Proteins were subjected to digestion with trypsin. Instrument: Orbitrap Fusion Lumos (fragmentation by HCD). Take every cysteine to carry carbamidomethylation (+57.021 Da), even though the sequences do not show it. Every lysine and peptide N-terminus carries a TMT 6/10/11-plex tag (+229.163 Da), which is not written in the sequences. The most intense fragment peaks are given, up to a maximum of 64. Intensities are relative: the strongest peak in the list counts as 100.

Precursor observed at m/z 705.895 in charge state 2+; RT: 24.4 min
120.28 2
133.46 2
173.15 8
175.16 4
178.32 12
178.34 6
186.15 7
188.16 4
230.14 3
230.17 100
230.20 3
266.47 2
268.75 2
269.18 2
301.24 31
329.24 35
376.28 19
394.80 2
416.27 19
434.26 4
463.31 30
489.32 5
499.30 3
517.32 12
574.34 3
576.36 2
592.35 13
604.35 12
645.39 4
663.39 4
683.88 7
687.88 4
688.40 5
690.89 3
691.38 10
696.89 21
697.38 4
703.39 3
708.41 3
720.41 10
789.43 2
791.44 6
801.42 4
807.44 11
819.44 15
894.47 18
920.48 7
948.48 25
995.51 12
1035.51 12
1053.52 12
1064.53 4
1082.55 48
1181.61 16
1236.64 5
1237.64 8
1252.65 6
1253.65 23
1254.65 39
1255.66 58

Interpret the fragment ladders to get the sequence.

The precursor at m/z 705.895, charge 2+, has a neutral mass of 1409.775 Da.

y ions, from the C-terminus, starting at water plus a proton (19.018):
y1 376.28: +357.26 = K(+229.16)
y2 463.31: +87.03 = S
y3 592.35: +129.04 = E
y4 720.41: +128.06 = Q
y5 807.44: +87.03 = S
y6 894.47: +87.03 = S
y7 995.51: +101.04 = T
y8 1082.55: +87.04 = S
From the end of the y ladder to the whole peptide (MH+): 328.23 = V with the terminal +229.16

b-ion ladder, read starting at the N-terminus, from a single proton (1.007):
b1 329.24: +328.23 = V with the terminal +229.16
b2 416.27: +87.03 = S
b3 517.32: +101.05 = T
b4 604.35: +87.03 = S
b5 691.38: +87.03 = S
b6 819.44: +128.06 = Q
b7 948.48: +129.04 = E
b8 1035.51: +87.03 = S
From: last b ion; to: whole peptide (MH+ - H2O); difference: 357.26 = K(+229.16)

Peptide: VSTSSQESK | calculated mass: 1409.777 Da.

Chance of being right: 0.99
Fragment annotation: 230.17 = intact tag | 301.24 = a1 | 329.24 = b1 | 376.28 = y1 | 416.27 = b2 | 463.31 = y2 | 489.32 = a3 | 499.30 = b3-H2O | 517.32 = b3 | 574.34 = y3-H2O | 592.35 = y3 | 604.35 = b4 | 663.39 = a5 | 691.38 = b5 | 696.89 = precursor-H2O 2+ | 697.38 = precursor-NH3 2+ | 720.41 = y4 | 789.43 = y5-H2O | 791.44 = a6 | 801.42 = b6-H2O | 807.44 = y5 | 819.44 = b6 | 894.47 = y6 | 920.48 = a7 | 948.48 = b7 | 995.51 = y7 | 1035.51 = b8 | 1064.53 = y8-H2O | 1082.55 = y8